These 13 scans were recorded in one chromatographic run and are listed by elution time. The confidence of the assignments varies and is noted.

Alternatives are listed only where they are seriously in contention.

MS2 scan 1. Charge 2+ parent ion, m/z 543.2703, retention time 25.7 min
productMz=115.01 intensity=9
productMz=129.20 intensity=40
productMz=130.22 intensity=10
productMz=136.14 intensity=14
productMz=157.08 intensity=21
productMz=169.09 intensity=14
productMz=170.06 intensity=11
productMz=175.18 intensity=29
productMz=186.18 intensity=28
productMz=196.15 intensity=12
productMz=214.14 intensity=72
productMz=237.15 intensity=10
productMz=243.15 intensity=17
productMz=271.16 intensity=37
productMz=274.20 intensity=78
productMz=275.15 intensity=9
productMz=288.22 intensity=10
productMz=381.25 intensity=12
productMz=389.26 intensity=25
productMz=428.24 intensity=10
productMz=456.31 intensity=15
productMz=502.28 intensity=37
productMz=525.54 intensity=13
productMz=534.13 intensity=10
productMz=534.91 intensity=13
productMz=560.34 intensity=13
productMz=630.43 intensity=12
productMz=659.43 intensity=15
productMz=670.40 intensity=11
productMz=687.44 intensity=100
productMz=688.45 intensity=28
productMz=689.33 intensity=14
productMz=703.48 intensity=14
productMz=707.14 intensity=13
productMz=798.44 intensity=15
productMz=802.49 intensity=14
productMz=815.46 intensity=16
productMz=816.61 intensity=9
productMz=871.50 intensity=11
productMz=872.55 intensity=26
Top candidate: [Formyl]-GAGGQGQLDVR
Reliability: probable, 90%
Calculated monoisotopic mass: 1084.5261 Da
Precursor error: -0.1 ppm
Cleavages seen: 9 of 10
Observed mass: 1084.526 Da
Peak assignments:
ion	m/z
y(1)	175.18
y(2)	274.20
y(3)	389.26
y(4)	502.28
y(5)	630.43
y(6)	687.44
y(7)	815.46
y(8)	872.55
b(2)	157.08
b(3)	214.14
b(4)	271.16
b(6)	456.31
y(6)-17	670.40
y(7)-17	798.44
b(3)-18	196.15
b(5)-18	381.25
a(2)	129.20
a(3)	186.18
a(4)	243.15
y(6) M+1	688.45
y(7) M+1	816.61

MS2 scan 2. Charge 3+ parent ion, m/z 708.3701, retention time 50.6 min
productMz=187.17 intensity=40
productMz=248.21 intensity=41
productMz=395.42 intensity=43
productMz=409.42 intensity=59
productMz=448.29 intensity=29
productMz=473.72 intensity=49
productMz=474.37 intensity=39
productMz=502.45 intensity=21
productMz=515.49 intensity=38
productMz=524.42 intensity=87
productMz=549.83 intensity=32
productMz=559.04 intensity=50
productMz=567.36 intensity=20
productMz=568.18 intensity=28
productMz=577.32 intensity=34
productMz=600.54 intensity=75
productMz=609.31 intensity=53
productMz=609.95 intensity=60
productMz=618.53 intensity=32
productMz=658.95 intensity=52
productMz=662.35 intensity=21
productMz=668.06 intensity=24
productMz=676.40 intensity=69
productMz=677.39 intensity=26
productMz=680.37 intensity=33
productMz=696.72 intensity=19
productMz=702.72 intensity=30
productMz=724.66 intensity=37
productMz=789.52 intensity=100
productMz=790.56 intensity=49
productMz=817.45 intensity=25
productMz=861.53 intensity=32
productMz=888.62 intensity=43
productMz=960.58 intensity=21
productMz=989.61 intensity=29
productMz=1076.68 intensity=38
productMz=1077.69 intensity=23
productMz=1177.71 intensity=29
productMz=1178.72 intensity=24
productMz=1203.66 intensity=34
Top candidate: [Formyl]-LSGGHSLHETSTVLVETVTK
Reliability: favoured, 70%
Observed mass: 2122.088 Da
Peak assignments:
ion	m/z
y(2)	248.21
y(4)	448.29
y(5)	577.32
y(6)	676.40
y(7)	789.52
y(7)^2	395.42
y(8)	888.62
y(9)	989.61
y(10)	1076.68
y(11)	1177.71
b(6)	567.36
b(7)	680.37
b(8)	817.45
b(8)^2	409.42
b(9)^2	473.72
b(10)^2	524.42
b(11)^2	568.18
b(12)^2	618.53
b(13)^2	668.06
b(14)^2	724.66
b(7)-18	662.35
b(10)-18^2	515.49
b(12)-18^2	609.31
prec-18^3	702.72
y(6) M+1	677.39
y(7) M+1	790.56
y(10) M+1	1077.69
y(11) M+1	1178.72

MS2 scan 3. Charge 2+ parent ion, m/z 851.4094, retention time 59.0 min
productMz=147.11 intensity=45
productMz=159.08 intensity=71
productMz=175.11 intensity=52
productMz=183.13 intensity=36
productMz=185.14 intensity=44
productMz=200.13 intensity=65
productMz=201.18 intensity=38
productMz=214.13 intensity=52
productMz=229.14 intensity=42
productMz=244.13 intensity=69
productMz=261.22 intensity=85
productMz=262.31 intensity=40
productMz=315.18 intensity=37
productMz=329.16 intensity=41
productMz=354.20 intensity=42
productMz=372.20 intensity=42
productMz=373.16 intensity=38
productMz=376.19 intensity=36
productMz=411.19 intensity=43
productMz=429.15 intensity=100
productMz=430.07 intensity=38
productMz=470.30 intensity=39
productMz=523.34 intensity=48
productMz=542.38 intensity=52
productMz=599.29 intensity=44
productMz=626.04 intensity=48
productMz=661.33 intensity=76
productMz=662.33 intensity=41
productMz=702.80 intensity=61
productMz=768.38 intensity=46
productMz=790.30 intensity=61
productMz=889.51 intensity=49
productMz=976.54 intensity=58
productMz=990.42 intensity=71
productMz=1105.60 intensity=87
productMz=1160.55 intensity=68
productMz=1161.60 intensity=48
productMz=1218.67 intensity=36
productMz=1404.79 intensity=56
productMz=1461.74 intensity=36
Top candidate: [Formyl]-GAGTGGLGLTVEGPC[Carbamidomethyl]EAK
Reliability: probable, 90%
Calculated monoisotopic mass: 1700.8040 Da
Precursor error: +0.2 ppm
Cleavages seen: 11 of 17
Observed mass: 1700.804 Da
Peak assignments:
ion	m/z
y(1)	147.11
y(6)	661.33
y(7)	790.30
y(8)	889.51
y(9)	990.42
y(11)	1160.55
b(3)	214.13
b(4)	315.18
b(5)	372.20
b(6)	429.15
b(7)	542.38
b(8)	599.29
y(2)-18	200.13
b(5)-18	354.20
b(6)-18	411.19
b(6) M+1	430.07
y(6) M+1	662.33
y(11) M+1	1161.60

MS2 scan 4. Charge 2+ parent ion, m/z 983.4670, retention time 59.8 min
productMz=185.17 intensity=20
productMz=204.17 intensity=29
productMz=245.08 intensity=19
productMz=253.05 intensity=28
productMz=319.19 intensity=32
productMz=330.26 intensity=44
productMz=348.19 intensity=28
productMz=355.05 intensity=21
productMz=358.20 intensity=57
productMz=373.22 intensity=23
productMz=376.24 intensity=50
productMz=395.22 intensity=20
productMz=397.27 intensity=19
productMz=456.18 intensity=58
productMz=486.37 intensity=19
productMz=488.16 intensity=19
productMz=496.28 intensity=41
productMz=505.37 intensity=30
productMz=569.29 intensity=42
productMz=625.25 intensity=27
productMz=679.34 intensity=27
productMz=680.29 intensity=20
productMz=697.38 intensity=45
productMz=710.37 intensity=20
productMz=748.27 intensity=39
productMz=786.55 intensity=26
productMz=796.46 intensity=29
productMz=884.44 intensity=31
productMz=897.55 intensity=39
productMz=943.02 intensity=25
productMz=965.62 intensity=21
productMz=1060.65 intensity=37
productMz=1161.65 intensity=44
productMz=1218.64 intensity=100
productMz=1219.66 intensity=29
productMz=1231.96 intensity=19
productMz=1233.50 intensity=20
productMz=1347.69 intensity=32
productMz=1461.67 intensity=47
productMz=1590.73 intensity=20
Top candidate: [Formyl]-FSIENEGTYTVQIHDGK
Reliability: favoured, 75%
Not ruled out: FS[Formyl]IENEGTYTVQIHDGK (outside chance, 10%)
Too few site-determining ions to place the modification firmly.
Observed mass: 1964.919 Da
Peak assignments, taking the likeliest candidate:
ion	m/z
y(2)	204.17
y(3)	319.19
y(4)	456.18
y(5)	569.29
y(6)	697.38
y(7)	796.46
y(8)	897.55
y(9)	1060.65
y(10)	1161.65
y(11)	1218.64
y(12)	1347.69
y(13)	1461.67
y(14)	1590.73
b(3)	376.24
b(4)	505.37
b(6)	748.27
y(6)-18	679.34
b(2)-18	245.08
b(3)-18	358.20
a(3)	348.19
y(11) M+1	1219.66

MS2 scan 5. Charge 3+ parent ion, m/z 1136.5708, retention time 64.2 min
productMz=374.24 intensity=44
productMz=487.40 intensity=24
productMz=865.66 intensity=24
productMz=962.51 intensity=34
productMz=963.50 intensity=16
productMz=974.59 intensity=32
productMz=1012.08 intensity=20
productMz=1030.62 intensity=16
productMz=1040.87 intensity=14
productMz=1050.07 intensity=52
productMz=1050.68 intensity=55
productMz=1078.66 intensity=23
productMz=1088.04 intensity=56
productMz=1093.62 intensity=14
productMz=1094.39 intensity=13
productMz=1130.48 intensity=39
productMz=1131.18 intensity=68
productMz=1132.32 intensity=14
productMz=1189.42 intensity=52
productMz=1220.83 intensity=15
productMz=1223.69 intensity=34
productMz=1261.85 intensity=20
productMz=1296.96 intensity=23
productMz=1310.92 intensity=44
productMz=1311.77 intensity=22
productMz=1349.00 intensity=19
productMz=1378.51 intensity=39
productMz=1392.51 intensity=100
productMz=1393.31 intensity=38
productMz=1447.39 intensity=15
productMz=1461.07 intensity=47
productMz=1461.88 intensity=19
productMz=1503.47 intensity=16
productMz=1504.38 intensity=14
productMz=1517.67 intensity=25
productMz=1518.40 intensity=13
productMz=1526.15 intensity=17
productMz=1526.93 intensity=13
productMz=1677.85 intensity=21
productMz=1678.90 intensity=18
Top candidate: not identified
Observed mass: 3406.691 Da

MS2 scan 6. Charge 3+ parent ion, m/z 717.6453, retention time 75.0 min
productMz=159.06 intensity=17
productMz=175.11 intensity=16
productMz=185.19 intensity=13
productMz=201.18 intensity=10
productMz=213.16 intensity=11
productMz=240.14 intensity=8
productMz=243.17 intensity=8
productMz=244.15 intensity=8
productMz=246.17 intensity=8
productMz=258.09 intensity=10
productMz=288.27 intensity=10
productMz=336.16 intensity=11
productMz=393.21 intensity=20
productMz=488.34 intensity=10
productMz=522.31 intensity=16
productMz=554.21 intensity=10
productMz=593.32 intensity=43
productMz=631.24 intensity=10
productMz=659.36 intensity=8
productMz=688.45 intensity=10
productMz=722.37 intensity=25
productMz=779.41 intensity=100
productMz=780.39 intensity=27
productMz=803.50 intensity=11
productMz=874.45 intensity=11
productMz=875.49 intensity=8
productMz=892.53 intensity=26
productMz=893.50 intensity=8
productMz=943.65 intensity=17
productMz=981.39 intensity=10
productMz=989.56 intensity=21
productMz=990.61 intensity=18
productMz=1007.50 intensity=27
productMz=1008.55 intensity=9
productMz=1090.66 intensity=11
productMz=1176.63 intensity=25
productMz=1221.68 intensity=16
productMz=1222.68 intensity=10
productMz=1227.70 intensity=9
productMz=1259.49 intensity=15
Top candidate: AC[Glutathione]LISMGYDLGEAEFAR
Reliability: uncertain, 50%
Observed mass: 2149.914 Da
Peak assignments:
ion	m/z
y(1)	175.11
y(2)	246.17
y(3)	393.21
y(4)	522.31
y(5)	593.32
y(6)	722.37
y(7)	779.41
y(8)	892.53
y(9)	1007.50
y(11)	1227.70
b(7)	981.39
b(9)	1259.49
y(8)-18	874.45
y(7) M+1	780.39
y(8) M+1	893.50
y(9) M+1	1008.55

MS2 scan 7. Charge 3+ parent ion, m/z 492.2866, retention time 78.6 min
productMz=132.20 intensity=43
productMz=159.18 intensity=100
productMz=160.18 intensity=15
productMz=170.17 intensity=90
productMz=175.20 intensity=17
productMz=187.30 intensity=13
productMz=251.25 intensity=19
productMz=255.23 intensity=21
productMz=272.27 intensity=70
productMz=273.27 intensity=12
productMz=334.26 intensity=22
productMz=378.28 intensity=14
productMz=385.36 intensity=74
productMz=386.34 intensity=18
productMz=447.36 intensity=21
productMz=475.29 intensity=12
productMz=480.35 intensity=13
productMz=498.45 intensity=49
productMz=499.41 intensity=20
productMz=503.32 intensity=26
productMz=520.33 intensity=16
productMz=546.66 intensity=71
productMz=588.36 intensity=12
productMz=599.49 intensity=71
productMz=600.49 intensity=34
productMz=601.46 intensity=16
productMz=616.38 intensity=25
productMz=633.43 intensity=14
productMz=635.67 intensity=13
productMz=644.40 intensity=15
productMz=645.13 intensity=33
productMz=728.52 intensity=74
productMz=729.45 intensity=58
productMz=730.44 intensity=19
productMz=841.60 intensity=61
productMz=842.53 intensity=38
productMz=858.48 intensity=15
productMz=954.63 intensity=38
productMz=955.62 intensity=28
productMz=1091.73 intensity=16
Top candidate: WPVHLLETLLPR at M+1
Reliability: favoured, 80%
Observed mass: 1473.838 Da (M+1 peak)
Peak assignments:
ion	m/z
y(1)	175.20
y(2)	272.27
y(3)	385.36
y(4)	498.45
y(5)	599.49
y(6)	728.52
y(7)	841.60
y(8)	954.63
y(9)	1091.73
y(9)^2	546.66
y(11)^2	644.40
b(4)	520.33
b(5)	633.43
y(2)-17	255.23
y(11)-18^2	635.67
b(4)-17	503.32
b(5)-17	616.38
immonium W	159.18
y(3) M+1	386.34
y(4) M+1	499.41
y(5) M+1	600.49
y(7) M+1	842.53
y(8) M+1	955.62

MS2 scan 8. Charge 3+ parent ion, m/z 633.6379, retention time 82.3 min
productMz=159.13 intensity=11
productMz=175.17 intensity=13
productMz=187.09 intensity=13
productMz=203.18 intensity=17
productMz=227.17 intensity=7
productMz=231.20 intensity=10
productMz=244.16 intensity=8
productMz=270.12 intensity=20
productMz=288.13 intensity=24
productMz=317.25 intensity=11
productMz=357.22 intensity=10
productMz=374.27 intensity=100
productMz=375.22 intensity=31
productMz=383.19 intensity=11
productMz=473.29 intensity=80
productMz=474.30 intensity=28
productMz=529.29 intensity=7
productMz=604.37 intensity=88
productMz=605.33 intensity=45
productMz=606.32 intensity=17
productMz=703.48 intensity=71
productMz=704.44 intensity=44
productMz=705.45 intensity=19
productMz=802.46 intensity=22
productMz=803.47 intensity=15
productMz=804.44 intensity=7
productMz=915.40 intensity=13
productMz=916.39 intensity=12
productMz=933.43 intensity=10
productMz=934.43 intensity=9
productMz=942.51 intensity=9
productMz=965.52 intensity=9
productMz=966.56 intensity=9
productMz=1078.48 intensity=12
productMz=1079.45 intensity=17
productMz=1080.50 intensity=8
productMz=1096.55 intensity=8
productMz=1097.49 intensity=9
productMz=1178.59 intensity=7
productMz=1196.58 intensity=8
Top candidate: DATLQ[Deamidated]DMGTYVVMVGAAR
Reliability: uncertain, 50%
Not ruled out: DATLQDMGTYVVMVGAAR at M+1 (outside chance, 15%)
Deamidation and a 13C precursor both add about 1 Da.
Observed mass: 1897.892 Da
Peak assignments, taking the likeliest candidate:
ion	m/z
y(1)	175.17
y(3)	317.25
y(4)	374.27
y(5)	473.29
y(6)	604.37
y(7)	703.48
y(8)	802.46
y(9)	965.52
b(2)	187.09
b(3)	288.13
b(10)	1097.49
b(11)	1196.58
y(4)-17	357.22
b(3)-18	270.12
b(4)-18	383.19
b(10)-18	1079.45
b(11)-18	1178.59
a(2) or y(3)^2	159.13
y(4) M+1	375.22
y(5) M+1	474.30
y(6) M+1	605.33
b(10)-18 M+1	1080.50

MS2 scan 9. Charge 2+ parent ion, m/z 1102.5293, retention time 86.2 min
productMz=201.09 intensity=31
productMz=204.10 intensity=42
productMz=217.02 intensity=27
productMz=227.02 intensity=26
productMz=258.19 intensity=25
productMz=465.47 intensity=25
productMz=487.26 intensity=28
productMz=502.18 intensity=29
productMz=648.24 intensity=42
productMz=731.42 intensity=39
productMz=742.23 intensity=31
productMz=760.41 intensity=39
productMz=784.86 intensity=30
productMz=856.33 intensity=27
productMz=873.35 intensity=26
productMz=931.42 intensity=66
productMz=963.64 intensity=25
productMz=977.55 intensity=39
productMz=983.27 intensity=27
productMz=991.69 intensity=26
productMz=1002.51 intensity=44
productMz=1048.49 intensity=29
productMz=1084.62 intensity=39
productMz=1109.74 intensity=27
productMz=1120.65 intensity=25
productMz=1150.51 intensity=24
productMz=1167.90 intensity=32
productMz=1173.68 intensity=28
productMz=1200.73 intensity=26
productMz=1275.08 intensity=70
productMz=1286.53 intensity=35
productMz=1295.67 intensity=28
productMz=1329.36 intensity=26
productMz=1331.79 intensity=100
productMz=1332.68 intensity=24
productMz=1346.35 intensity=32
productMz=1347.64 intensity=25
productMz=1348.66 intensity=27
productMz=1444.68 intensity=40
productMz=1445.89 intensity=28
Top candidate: [Formyl]-WNTDNTLGTEITVEDQLAR
Reliability: outside chance, 35%
Observed mass: 2203.044 Da
Peak assignments:
ion	m/z
y(4)	487.26
y(6)	731.42
y(8)	931.42
y(10)	1173.68
y(12)	1331.79
y(13)	1444.68
b(6)	760.41
b(7)	873.35
b(6)-18	742.23
b(7)-17	856.33
y(12) M+1	1332.68

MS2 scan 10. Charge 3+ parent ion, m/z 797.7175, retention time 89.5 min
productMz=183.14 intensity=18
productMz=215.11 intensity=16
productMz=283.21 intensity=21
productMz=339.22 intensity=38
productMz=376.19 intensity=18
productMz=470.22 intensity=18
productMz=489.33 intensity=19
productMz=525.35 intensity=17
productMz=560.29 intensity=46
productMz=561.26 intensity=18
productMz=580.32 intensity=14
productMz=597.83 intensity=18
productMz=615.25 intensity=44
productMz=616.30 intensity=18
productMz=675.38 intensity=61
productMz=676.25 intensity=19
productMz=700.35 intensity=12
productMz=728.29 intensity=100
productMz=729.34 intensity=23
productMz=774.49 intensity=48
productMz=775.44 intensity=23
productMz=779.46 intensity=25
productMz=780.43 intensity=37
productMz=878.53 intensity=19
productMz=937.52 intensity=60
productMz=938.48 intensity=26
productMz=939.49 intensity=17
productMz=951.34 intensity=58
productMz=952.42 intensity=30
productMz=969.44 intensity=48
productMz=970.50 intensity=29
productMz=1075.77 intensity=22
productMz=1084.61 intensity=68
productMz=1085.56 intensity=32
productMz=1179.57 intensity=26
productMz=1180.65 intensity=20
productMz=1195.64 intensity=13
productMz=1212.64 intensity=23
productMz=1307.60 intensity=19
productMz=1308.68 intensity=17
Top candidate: [Formyl]-YDGNHIPGSPLQFYVDAINSR
Reliability: favoured, 65%
Observed mass: 2390.131 Da
Peak assignments:
ion	m/z
y(3)	376.19
y(4)	489.33
y(5)	560.29
y(6)	675.38
y(7)	774.49
y(8)	937.52
y(9)	1084.61
y(10)	1212.64
b(5)	615.25
b(6)	728.29
b(9)	969.44
b(11)	1179.57
b(12)	1307.60
y(10)-17	1195.64
y(10)-18^2	597.83
a(6)	700.35
y(5) M+1	561.26
b(5) M+1	616.30
y(6) M+1	676.25
b(6) M+1	729.34
y(7) M+1	775.44
y(8) M+1	938.48
b(9) M+1	970.50
y(9) M+1	1085.56
b(11) M+1	1180.65
b(12) M+1	1308.68

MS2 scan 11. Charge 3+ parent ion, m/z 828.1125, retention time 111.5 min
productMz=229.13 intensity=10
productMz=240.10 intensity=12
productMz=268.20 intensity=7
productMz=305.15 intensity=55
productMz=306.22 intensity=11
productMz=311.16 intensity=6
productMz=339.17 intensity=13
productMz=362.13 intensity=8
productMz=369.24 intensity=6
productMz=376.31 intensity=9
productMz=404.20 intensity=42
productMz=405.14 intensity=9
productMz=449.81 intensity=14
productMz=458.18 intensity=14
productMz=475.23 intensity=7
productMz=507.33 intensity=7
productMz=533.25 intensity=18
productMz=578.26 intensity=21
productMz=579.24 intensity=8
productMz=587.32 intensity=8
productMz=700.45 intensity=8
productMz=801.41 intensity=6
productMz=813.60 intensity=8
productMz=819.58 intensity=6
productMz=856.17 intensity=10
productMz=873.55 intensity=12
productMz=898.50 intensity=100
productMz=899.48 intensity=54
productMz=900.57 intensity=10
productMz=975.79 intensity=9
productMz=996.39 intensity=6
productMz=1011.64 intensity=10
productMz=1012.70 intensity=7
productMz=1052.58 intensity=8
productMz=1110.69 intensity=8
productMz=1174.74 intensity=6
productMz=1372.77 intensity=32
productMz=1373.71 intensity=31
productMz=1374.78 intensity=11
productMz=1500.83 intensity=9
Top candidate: [Formyl]-LYVEPAAPLGAPTYIPTLEPVSR
Reliability: probable, 90%
Calculated monoisotopic mass: 2481.3155 Da
Precursor error: +0.1 ppm
Cleavages seen: 13 of 22
Observed mass: 2481.316 Da
Peak assignments:
ion	m/z
y(4)	458.18
y(5)	587.32
y(6)	700.45
y(7)	801.41
y(8)	898.50
y(8)^2	449.81
y(9)	1011.64
y(10)	1174.74
y(12)	1372.77
y(14)	1500.83
y(16)^2	856.17
y(19)^2	975.79
b(2)	305.15
b(3)	404.20
b(4)	533.25
b(11)	1110.69
b(20)-18^2	1052.58
a(3)	376.31
b(3) M+1	405.14
y(8) M+1	899.48
y(9) M+1	1012.70
y(12) M+1	1373.71

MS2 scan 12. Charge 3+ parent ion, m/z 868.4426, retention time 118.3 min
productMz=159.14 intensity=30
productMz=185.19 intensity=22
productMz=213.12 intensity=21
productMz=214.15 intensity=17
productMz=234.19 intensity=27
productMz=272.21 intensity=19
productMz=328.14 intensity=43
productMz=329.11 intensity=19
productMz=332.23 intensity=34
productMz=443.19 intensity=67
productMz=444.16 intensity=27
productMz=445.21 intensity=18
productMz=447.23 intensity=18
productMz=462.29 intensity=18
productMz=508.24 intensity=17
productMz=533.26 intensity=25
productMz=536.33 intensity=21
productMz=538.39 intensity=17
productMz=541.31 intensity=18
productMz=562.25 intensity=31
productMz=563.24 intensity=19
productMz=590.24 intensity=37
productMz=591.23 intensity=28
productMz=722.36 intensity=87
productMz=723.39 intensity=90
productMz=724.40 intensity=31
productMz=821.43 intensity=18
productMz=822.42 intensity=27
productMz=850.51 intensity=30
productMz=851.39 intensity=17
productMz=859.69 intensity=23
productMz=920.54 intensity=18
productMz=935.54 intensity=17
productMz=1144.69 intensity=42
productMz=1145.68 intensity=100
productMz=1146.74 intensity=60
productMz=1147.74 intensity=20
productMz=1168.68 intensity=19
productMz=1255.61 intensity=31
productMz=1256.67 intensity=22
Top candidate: YSVWIGGSILASLSTFQQMWISK at M+1
Reliability: uncertain, 45%
Observed mass: 2602.306 Da (M+1 peak)
Peak assignments:
ion	m/z
y(2)	234.19
y(4)	533.26
y(7)	920.54
y(9)	1168.68
y(10)	1255.61
b(4)	536.33
b(8)	850.51
b(3)-18	332.23
a(4)	508.24
a(8)	822.42
a(9)	935.54
immonium W	159.14
b(8) M+1	851.39
y(10) M+1	1256.67

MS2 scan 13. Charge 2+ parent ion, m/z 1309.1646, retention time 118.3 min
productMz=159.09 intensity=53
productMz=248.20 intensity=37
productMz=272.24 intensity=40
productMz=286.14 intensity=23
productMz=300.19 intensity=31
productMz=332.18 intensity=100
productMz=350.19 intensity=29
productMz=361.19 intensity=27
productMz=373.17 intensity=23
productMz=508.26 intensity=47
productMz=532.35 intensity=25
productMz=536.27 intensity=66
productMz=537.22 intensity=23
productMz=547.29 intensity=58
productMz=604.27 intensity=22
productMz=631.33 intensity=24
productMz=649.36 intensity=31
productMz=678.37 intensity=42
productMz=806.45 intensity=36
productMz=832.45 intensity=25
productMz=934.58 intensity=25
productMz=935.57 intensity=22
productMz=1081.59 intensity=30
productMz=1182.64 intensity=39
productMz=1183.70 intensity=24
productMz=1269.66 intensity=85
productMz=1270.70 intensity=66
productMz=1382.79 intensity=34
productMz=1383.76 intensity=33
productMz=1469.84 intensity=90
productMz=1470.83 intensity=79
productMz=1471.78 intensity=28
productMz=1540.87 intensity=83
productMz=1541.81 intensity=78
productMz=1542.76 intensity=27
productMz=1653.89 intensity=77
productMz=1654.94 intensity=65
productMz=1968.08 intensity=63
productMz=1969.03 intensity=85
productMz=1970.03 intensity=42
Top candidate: YSVWIGGSILASLSTFQQMWITK at M+1
Reliability: favoured, 80%
Observed mass: 2616.315 Da (M+1 peak)
Peak assignments:
ion	m/z
y(2)	248.20
y(3)	361.19
y(4)	547.29
y(5)	678.37
y(6)	806.45
y(7)	934.58
y(8)	1081.59
y(9)	1182.64
y(10)	1269.66
y(11)	1382.79
y(12)	1469.84
y(13)	1540.87
y(14)	1653.89
y(18)	1968.08
b(3)	350.19
b(4)	536.27
b(5)	649.36
b(3)-18	332.18
b(5)-18	631.33
b(8)-18	832.45
a(4)	508.26
immonium W	159.09
b(4) M+1	537.22
y(10) M+1	1270.70
y(11) M+1	1383.76
y(12) M+1	1470.83
y(13) M+1	1541.81
y(14) M+1	1654.94
y(18) M+1	1969.03

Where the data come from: The sample was prepared from Homo sapiens. Cryosections lysed in SDS buffer with sonication, reduced (TCEP), alkylated (IAA), S-Trap trypsin digestion; nano-LC C18 120 min gradient, DIA acquisition on Orbitrap with iRT standards; MaxQuant library-based LFQ. Recorded for this sample: material: skeletal muscle biopsy; clinical group: healthy (no neuromuscular disorder); extract: whole tissue protein lysate, tryptic digest. The protease used was trypsin. The mass spectrometer used was Orbitrap Fusion Lumos, with HCD as the fragmentation method. Fragment m/z values are accurate only to about 0.5.